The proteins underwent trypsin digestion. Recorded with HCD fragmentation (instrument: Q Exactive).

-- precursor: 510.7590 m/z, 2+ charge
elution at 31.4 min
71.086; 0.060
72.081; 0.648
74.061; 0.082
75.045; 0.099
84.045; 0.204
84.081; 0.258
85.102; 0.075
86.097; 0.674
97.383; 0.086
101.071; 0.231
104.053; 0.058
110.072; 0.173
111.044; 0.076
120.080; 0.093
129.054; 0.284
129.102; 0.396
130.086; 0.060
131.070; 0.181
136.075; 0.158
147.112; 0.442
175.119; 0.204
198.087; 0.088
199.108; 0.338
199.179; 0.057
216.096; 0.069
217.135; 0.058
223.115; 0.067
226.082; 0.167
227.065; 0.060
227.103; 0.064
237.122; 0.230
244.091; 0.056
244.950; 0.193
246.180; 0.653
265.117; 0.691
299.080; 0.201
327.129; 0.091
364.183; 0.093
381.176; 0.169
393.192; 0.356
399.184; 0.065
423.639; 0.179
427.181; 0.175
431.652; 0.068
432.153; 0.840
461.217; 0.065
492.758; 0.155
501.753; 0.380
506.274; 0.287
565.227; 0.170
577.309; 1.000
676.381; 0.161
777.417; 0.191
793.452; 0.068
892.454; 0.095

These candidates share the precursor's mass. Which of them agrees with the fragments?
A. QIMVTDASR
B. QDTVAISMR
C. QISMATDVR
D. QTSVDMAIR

Select B (QDTVAISMR). In terms of matched b and y ions, the counts are 2 for A, 8 for B, 2 for C and 2 for D.

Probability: 0.99
Fragment matches:
577.309 y5
86.097 immonium L/I
72.081 immonium V
501.753 parent-H2O^2+
393.192 y3
506.274 y4
101.071 a1
175.119 y1
84.045 immonium Q-NH3
777.417 y7
427.181 b4-NH3
226.082 b2-H2O
676.381 y6
892.454 y8
327.129 b3-H2O
74.061 immonium T
216.096 a2
227.065 b2-NH3
104.053 immonium M
244.091 b2